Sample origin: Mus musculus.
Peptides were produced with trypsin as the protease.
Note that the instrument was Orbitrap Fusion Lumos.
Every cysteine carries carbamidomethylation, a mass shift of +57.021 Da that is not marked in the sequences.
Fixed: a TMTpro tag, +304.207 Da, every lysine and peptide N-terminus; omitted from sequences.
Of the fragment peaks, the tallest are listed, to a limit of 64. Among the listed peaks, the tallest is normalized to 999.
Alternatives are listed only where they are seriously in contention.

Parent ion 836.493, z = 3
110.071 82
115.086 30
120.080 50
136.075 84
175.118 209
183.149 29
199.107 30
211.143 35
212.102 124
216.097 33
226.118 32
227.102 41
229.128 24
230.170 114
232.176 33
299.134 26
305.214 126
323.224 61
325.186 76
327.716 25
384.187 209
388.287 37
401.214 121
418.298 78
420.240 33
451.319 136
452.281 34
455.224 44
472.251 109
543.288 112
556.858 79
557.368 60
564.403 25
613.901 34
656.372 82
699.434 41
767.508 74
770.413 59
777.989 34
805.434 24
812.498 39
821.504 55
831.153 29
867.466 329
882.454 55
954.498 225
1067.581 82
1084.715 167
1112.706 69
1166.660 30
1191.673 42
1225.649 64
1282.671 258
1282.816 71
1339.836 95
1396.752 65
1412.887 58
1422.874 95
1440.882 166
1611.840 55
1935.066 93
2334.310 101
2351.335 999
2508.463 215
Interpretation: LRPLLSQLGGTLSPNLAAPER (confidence 0.99)
Modified residues: only the fixed ones
Elemental formula: C105[13C]7H192N30[15N]2O32
Theoretical neutral mass: 2506.4556 Da
Matched intensity: 56%
Protein match: Rho guanine nucleotide exchange factor 1 (Arhgef1, Q61210)
Residues: 893-913
Species: Mus musculus
Neutral mass: 2506.457 Da
Residues the ladder does not order: R2-Q7, P19-E20
Peak assignments:
  867.466 y8
  1282.671 y13
  954.498 y9
  384.187 y3-NH3
  175.118 y1
  1084.715 a7
  1440.882 b11
  305.214 cleaved tag
  212.102 int(PN)
  401.214 y3
  543.288 y5
  472.251 y4
  1422.874 b11-H2O
  1339.836 b10
  1067.581 y10
  656.372 y6
  556.858 b7 2+
  418.298 b1
  325.186 int(PNL)
  767.508 b4-NH3
  1282.816 b9
  1112.706 b7
  1225.649 y12
  557.368 b2-NH3
  770.413 y7
  1412.887 a11
  455.224 y4-NH3
  227.102 int(PE)
  211.143 int(PL)
  216.097 int(SQ)
  199.107 int(PE-CO)
  183.149 int(PL-CO)
  299.134 int(SPN)
  327.716 b3-NH3 2+